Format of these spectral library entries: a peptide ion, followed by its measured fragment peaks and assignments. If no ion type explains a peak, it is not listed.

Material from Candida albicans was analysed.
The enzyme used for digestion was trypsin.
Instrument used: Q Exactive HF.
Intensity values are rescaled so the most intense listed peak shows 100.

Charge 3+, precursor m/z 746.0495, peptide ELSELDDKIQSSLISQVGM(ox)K
129.102,100 [y1-H2O]
147.112,13 [y1]
215.139,91 [a2]
225.123,15 [b2-H2O]
243.133,33 [b2]
294.146,11 [y2]
312.154,19 [b3-H2O]
330.165,14 [b3]
351.169,25 [y3]
441.197,15 [b4-H2O]
450.237,13 [y4]
578.294,10 [y5]
601.332,22 [y6-CH4SO]
620.803,16 [b11-H2O²⁺]
647.313,10 [y6-H2O]
665.327,91 [y6]
714.414,19 [y7-CH4SO]
778.410,76 [y7]
832.925,20 [y15²⁺]
857.470,13 [y16-CH4SO²⁺]
889.473,25 [y16²⁺]
891.493,17 [y8]
965.510,20 [y18-CH4SO²⁺]
978.527,13 [y9]
997.506,46 [y18²⁺]
1001.566,15 [y10-CH4SO]
1025.512,17 [b9-H2O]
1065.557,24 [y10]
1193.622,15 [y11]
Match probability: 0.99

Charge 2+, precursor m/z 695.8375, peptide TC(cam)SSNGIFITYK
120.081,9 [Imm-F]
129.102,20 [y1-H2O]
130.086,5 [y1-NH3]
133.043,4 [Imm-C(cam)]
136.076,7 [Imm-Y]
147.113,14 [y1]
220.075,3 [internal C(cam)S-CO]
234.091,21 [a2]
248.070,5 [internal C(cam)S]
259.102,2 [internal SNG]
262.086,52 [b2]
285.156,4 [internal NGI]
292.166,2 [y2-H2O]
310.176,18 [y2]
331.107,3 [b3-H2O]
344.196,4 [internal FIT-H2O]
346.136,3 [internal SSNG]
349.118,8 [b3]
362.207,3 [internal FIT]
372.188,3 [internal SNGI]
411.224,43 [y3]
418.140,4 [b4-H2O]
524.308,18 [y4]
556.291,4 [y10-H2O²⁺]
590.188,6 [b6-NH3]
636.307,3 [y11-H2O²⁺]
645.312,4 [y11²⁺]
671.376,38 [y5]
686.834,4 [prec-H2O²⁺]
784.461,7 [y6]
841.481,32 [y7]
955.525,18 [y8]
1025.537,3 [y9-NH3]
1042.556,34 [y9]
1111.580,6 [y10-H2O]
1112.569,11 [y10-NH3]
1129.588,100 [y10]
Match probability: 0.99

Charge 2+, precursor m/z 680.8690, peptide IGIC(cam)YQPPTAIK
129.102,74 [y1-H2O]
133.043,8 [Imm-C(cam)]
136.076,10 [Imm-Y]
147.113,12 [y1]
171.112,9 [b2]
260.196,4 [y2]
284.197,6 [b3]
331.143,10 [internal GIC(cam)]
367.198,4 [internal PPTA]
416.232,4 [a4]
444.226,5 [b4]
452.159,10 [internal C(cam)YQ]
480.280,9 [internal PPTAI]
529.332,8 [y5]
539.273,6 [y9²⁺]
608.375,5 [y6-H2O]
626.386,100 [y6]
736.435,6 [y7-H2O]
737.418,14 [y7-NH3]
754.443,11 [y7]
917.507,24 [y8]
1077.538,31 [y9]
1247.645,8 [y11]
Match probability: 0.99